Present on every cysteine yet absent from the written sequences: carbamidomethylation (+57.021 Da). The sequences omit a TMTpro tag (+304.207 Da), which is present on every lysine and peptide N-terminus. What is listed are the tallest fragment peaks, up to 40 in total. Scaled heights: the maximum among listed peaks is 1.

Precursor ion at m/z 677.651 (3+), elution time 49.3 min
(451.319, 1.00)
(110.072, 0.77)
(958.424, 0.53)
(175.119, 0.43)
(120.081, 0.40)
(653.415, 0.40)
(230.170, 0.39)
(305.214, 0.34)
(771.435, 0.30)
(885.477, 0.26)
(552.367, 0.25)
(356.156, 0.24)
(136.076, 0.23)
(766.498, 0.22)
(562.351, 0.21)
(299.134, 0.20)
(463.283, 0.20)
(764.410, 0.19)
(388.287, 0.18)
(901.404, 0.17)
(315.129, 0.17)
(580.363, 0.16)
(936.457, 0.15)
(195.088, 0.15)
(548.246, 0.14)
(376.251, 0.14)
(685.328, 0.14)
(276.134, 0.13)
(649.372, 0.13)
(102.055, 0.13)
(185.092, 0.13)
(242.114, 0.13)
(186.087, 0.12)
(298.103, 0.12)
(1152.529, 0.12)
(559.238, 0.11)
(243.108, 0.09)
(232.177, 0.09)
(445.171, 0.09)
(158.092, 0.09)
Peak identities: {"y1 +R": 175.119, "y5": 685.328, "y7 +SE": 901.404, "y8 +G": 958.424, "y9++ +H": 548.246, "b1 +A": 376.251, "b2 +S": 463.283, "b3 +V": 562.351, "b5 +SD": 764.410, "b7 +N[+0.9840]G": 936.457, "y1-NH3": 158.092, "int GH": 195.088, "imm(E)": 102.055, "imm(H)": 110.072, "imm(F)": 120.081, "cleaved tag": 305.214}
Peptide: ASVSDN[+0.9840]GHGSEFSFER 95%
Modified residues: deamidation on N6
Monoisotopic mass: 2029.9302 Da
Matched intensity: 44%
Backbone bonds with an ion: 9 of 15
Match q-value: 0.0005
Residues whose order the peaks leave open: S4-D5, N6-G7, S10-E11, F12-E15

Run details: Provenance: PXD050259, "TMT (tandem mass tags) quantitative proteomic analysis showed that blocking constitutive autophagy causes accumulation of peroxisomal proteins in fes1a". The sample was prepared from Arabidopsis thaliana. Experimental condition: material: seedlings; medium: MS solid medium. Cleaved with trypsin. Fragmentation by HCD; spectra measured on Q Exactive HF.